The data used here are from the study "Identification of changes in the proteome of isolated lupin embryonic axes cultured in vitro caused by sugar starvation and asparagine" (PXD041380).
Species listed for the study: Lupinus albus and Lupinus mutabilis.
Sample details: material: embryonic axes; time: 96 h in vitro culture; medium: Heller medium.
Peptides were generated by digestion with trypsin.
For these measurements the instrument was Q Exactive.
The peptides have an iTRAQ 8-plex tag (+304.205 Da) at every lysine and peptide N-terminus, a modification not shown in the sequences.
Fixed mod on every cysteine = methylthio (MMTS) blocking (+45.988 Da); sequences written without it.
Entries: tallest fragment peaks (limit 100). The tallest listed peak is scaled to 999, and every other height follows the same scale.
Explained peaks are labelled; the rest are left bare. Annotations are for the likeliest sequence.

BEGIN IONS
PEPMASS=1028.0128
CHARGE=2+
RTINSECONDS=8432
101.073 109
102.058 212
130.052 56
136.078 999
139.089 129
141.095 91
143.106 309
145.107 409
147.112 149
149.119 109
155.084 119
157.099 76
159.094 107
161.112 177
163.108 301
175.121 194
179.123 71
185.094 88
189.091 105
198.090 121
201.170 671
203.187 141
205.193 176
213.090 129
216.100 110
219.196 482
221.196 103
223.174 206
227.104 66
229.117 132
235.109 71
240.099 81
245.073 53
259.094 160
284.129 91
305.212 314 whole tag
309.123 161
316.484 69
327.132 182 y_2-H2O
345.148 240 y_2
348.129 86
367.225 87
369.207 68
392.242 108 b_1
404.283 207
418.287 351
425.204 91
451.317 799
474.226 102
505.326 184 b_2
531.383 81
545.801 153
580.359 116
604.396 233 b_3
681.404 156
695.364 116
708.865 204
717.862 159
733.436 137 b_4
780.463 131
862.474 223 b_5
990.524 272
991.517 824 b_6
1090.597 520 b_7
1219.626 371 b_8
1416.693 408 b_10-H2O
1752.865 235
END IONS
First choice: SLVEEEVEQSYLYY (99%)
Precursor error: +3.5 ppm | Intensity explained: 27% | Source protein: Alpha-mannosidase (Lalb_Chr24g0403181, A0A6A4N9A2) | Protein positions: 628-641 | Measured neutral mass: 2054.011 Da | Termini: one end was not made by the enzyme | Stretches of unproven order: Q9-L12